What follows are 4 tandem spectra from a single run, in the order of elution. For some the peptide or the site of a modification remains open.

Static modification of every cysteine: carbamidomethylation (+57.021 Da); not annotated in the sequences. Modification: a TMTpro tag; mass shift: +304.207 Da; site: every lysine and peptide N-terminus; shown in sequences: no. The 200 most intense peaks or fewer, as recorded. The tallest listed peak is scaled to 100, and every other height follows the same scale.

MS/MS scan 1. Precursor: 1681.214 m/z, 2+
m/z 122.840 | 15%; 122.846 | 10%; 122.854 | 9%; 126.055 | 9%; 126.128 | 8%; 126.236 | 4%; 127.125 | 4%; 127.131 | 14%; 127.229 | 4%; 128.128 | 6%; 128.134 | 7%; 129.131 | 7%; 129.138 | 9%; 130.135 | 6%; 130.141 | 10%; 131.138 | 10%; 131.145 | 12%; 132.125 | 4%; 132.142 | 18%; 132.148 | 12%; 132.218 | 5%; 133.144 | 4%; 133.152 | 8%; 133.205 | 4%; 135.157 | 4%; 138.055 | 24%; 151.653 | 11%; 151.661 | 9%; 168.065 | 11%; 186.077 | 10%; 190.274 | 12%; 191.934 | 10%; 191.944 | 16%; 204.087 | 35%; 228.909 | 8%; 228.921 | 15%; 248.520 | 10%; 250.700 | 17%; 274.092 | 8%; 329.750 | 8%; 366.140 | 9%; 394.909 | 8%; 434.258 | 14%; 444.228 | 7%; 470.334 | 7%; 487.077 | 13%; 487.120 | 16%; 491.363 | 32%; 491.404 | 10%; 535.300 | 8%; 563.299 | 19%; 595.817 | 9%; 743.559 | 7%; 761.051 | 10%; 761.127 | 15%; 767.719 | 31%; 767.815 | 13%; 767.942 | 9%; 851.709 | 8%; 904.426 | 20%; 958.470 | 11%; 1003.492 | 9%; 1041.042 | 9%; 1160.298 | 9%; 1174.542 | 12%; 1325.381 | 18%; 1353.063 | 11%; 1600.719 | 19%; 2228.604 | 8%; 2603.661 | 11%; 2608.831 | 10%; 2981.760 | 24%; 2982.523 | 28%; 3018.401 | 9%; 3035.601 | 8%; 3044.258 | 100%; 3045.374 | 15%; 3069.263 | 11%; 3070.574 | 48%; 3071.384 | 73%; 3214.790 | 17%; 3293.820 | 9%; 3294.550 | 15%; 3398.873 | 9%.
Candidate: EEPEDVGM[Oxidation]APGEAS[Phospho]QGSDSEGGAQGPASASR as its M+1 isotope (confidence 35%) or EEPEDVGM[Oxidation]APGEASQGS[Phospho]DSEGGAQGPASASR as its M+1 isotope (confidence 25%) or another sequence or form (confidence 40%)
Too few site-determining ions to place the modification firmly.
Matched peaks for the leading candidate: b(5)+ at 904.43, b(2)+ at 563.30, tag reporter at 132.14, b(1)+ at 434.26, tag reporter at 127.13, tag reporter at 131.15, tag reporter at 132.15, y(13)+ at 1174.54, y(11)+ at 958.47, tag reporter at 130.14, tag reporter at 131.14, b(6)+ at 1003.49, tag reporter at 129.14, a(2)+ at 535.30, tag reporter at 126.13, tag reporter at 133.15, tag reporter at 128.13, tag reporter at 129.13, tag reporter at 128.13, tag reporter at 130.14, tag reporter at 135.16, tag reporter at 133.14, tag reporter at 127.13

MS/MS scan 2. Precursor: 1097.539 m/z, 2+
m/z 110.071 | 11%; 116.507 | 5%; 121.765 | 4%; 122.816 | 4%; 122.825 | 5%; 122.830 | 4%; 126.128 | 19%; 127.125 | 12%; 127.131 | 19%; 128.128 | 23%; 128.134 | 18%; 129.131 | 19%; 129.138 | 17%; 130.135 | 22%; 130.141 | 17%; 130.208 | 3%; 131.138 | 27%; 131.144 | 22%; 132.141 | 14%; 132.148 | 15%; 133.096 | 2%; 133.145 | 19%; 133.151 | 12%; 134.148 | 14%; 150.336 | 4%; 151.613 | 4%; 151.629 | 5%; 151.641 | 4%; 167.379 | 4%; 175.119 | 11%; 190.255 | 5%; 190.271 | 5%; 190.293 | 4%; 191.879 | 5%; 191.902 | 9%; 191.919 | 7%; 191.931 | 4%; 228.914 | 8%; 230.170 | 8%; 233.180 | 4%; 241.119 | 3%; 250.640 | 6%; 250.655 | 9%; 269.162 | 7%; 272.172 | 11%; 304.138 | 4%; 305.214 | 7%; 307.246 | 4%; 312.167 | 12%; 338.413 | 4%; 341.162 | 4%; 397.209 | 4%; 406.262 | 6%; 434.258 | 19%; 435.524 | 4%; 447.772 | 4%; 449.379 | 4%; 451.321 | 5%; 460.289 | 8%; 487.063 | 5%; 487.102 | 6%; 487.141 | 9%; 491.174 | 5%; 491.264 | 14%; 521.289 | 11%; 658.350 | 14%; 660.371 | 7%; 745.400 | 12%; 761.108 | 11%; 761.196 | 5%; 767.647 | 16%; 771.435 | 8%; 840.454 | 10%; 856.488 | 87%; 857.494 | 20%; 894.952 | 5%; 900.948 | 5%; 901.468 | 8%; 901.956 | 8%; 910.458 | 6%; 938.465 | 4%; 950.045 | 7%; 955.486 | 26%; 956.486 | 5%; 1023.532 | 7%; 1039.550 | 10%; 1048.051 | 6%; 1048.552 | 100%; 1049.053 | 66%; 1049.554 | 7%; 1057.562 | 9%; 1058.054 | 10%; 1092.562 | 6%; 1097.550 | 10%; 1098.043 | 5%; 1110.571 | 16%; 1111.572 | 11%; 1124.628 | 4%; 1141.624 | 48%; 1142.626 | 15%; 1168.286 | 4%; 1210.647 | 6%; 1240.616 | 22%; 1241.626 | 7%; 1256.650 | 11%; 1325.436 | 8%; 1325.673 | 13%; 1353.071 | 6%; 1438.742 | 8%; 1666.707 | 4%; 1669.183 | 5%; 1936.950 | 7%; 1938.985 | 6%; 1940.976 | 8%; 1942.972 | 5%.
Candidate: ESHLS[Phospho]N[Deamidated]GLDPVAETAIR (confidence 90%)
Molecular formula: C84[13C]7H150N23[15N]2O35P; Calculated mass: 2193.0639 Da
Matched peaks: parent-H3PO4++ at 1048.55, y(8)+ at 856.49, parent-H3PO4++ isotope at 1049.05, y(11)+ at 1141.62, tag reporter at 131.14, b(6)-H3PO4+ at 955.49, tag reporter at 128.13, tag reporter at 131.14, tag reporter at 130.14, b(9)-H3PO4+ at 1240.62, y(8)+ isotope at 857.49, tag reporter at 127.13, b(1)+ at 434.26, tag reporter at 129.13, tag reporter at 126.13, tag reporter at 133.15, tag reporter at 128.13, tag reporter at 129.14, tag reporter at 130.14, y(11)+ isotope at 1142.63, tag reporter at 132.15, tag reporter at 132.14, tag reporter at 134.15, b(3)+ at 658.35, y(13)-H3PO4+ at 1325.67, tag reporter at 133.15, tag reporter at 127.13, y(1)+ at 175.12, imm. H at 110.07, y(12)+ at 1256.65, b(2)+ at 521.29, b(5)-H3PO4+ at 840.45, y(4)+ at 460.29, b(4)+ at 771.44, y(6)+ at 660.37, cleaved tag at 305.21, parent-H3PO4++ 2nd isotope at 1049.55, b(9)-H3PO4+ isotope at 1241.63, a(1)+ at 406.26, b(6)-H3PO4+ isotope at 956.49, int PVAE at 397.21

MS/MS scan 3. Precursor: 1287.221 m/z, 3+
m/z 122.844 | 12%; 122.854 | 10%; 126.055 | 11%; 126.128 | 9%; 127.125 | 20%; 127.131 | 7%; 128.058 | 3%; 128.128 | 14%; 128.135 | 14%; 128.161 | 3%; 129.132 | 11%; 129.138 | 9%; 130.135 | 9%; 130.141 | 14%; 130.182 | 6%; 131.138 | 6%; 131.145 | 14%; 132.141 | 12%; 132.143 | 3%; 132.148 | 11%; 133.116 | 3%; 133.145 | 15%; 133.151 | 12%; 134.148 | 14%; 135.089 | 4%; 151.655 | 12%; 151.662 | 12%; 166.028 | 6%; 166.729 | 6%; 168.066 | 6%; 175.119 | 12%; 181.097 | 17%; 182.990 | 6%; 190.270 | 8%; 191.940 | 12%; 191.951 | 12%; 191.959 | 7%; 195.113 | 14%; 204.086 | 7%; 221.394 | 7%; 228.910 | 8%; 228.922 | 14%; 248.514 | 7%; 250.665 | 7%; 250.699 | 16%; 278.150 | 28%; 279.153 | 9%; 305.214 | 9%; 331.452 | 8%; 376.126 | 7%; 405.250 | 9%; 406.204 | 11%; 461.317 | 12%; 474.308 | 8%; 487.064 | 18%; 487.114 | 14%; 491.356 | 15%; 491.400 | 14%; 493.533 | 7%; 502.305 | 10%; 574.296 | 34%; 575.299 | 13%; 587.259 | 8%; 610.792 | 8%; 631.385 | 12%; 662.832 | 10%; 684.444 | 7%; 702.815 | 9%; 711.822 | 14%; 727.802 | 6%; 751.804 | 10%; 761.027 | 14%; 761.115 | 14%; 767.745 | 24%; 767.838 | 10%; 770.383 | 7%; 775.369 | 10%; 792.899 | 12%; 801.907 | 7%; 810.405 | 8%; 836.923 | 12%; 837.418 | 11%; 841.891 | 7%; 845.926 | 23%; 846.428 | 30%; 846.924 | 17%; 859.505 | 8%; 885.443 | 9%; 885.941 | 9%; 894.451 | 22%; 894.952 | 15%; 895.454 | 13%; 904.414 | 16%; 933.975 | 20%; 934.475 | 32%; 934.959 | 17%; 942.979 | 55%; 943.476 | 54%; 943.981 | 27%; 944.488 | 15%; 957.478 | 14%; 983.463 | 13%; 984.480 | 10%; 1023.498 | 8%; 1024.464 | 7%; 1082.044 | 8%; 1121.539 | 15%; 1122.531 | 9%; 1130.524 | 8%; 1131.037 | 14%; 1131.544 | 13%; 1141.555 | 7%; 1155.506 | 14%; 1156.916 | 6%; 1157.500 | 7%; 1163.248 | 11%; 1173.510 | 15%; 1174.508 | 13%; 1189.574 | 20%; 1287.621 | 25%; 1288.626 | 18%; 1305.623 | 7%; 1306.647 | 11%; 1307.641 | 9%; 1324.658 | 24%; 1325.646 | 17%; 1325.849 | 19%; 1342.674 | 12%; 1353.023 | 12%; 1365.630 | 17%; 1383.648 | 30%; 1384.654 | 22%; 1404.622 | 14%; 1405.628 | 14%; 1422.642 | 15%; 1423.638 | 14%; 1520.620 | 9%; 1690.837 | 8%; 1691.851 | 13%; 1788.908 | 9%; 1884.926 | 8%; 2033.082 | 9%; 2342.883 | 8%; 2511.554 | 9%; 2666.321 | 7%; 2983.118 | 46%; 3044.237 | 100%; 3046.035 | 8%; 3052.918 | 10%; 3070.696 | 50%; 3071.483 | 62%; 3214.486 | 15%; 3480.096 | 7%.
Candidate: RTS[Phospho]LDS[Phospho]GHS[Phospho]DPPT[Phospho]PPPPLPLPGDEGGSPASGSR (confidence 70%) or RT[Phospho]SLDS[Phospho]GHS[Phospho]DPPT[Phospho]PPPPLPLPGDEGGSPASGSR (confidence 25%)
Too few site-determining ions to place the modification firmly.
Protein's organism: Mus musculus
Matched peaks for the leading candidate: y(20)++ at 942.98, y(20)++ isotope at 943.48, y(6)+ at 574.30, y(20)-NH3++ at 934.48, y(15)+ at 1383.65, y(18)++ isotope at 846.43, y(20)++ 2nd isotope at 943.98, y(18)++ at 845.93, y(15)+ isotope at 1384.65, y(19)++ at 894.45, y(20)-H2O++ at 933.98, tag reporter at 127.13, y(15)-H2O+ at 1365.63, y(18)++ 2nd isotope at 846.92, y(10)+ at 904.41, y(23)-H2O++ at 1121.54, tag reporter at 133.15, y(20)++ 3rd isotope at 944.49, y(19)++ isotope at 894.95, y(13)+ at 1173.51, tag reporter at 134.15, y(13)-H2O+ at 1155.51, tag reporter at 130.14, b(5)+ at 957.48, tag reporter at 128.14, tag reporter at 131.15, tag reporter at 128.13, y(19)++ 2nd isotope at 895.45, y(18)+ isotope at 1691.85, y(13)+ isotope at 1174.51, y(6)+ isotope at 575.30, tag reporter at 133.15, b(1)+ at 461.32, b(3)-H3PO4+ at 631.39, tag reporter at 132.14, y(18)-H2O++ at 836.92, y(1)+ at 175.12, tag reporter at 132.15, tag reporter at 129.13, y(4)+ at 406.20, y(18)-H2O++ isotope at 837.42, y(9)+ at 775.37, b(10)-H3PO4++ at 751.80, y(21)-H3PO4++ at 984.48, int PPPPL at 502.31, y(19)-H2O++ at 885.44, tag reporter at 126.13, cleaved tag at 305.21, int PPPL at 405.25, y(19)-H2O++ isotope at 885.94, tag reporter at 129.14, tag reporter at 130.14, b(5)-H3PO4+ at 859.51, y(13)++ at 587.26, y(20)+ at 1884.93, y(18)+ at 1690.84, y(23)++ at 1130.52, b(8)-H3PO4++ at 610.79, int PPT[Phospho] at 376.13, tag reporter at 127.13, y(21)-H2O++ at 1024.46, tag reporter at 131.14, tag reporter at 132.14

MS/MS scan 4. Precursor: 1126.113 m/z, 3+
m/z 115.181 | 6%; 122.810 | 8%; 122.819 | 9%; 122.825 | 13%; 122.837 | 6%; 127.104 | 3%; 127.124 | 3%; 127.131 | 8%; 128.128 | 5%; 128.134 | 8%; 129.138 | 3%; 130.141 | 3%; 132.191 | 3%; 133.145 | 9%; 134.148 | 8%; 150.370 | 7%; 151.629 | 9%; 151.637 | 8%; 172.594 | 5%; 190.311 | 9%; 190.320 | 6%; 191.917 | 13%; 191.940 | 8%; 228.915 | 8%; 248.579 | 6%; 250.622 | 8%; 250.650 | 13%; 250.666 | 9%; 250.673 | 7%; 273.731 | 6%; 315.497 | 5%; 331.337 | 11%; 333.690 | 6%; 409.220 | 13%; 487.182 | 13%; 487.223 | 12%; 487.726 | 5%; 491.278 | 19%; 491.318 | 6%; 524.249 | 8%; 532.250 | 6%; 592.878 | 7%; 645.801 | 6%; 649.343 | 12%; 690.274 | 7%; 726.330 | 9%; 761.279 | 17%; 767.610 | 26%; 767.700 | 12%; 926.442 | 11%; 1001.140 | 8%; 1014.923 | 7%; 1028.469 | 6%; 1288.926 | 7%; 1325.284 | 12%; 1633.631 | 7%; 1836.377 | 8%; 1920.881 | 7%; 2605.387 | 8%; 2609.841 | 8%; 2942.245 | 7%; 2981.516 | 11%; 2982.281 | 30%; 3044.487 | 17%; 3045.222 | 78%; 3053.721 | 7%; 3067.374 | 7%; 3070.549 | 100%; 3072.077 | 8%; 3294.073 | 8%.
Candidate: SEQS[Phospho]SM[Oxidation]S[Phospho]IEFGQES[Phospho]PEHSLAMDFSR (confidence 25%) or SEQS[Phospho]S[Phospho]M[Oxidation]SIEFGQES[Phospho]PEHSLAMDFSR (confidence 25%) or SEQSS[Phospho]M[Oxidation]S[Phospho]IEFGQES[Phospho]PEHSLAMDFSR (confidence 15%) or SEQS[Phospho]S[Phospho]M[Oxidation]S[Phospho]IEFGQESPEHSLAMDFSR (confidence 10%) or another sequence or form (confidence 25%)
Too few site-determining ions to place the modification firmly.
Matched peaks for the leading candidate: y(3)+ at 409.22, b(3)+ at 649.34, y(8)+ at 926.44, y(6)+ at 726.33, tag reporter at 133.15, tag reporter at 128.13, tag reporter at 134.15, y(4)+ at 524.25, tag reporter at 127.13, y(17)-H2O++ at 1014.92, y(9)++ at 532.25, tag reporter at 128.13, tag reporter at 130.14, tag reporter at 127.12, tag reporter at 129.14

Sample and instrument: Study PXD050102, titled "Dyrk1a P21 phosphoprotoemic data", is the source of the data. This sample is of Mus musculus origin. The study characterises knock-in mice carrying a human autism-linked Dyrk1a frameshift mutation (I48K) and tests whether early chronic lithium treatment rescues their phenotypes. Whole-brain phospho-proteomes were compared between wild-type and mutant mice, vehicle- or lithium-treated, at postnatal day 21. Only two fraction runs are deposited, so each run likely holds several conditions. Conditions of this sample: material: whole brain; time: postnatal day 21; extract: phosphopeptide immunoaffinity enrichment. For digestion, trypsin was used. MS2 spectra: HCD, acquired on Orbitrap Fusion.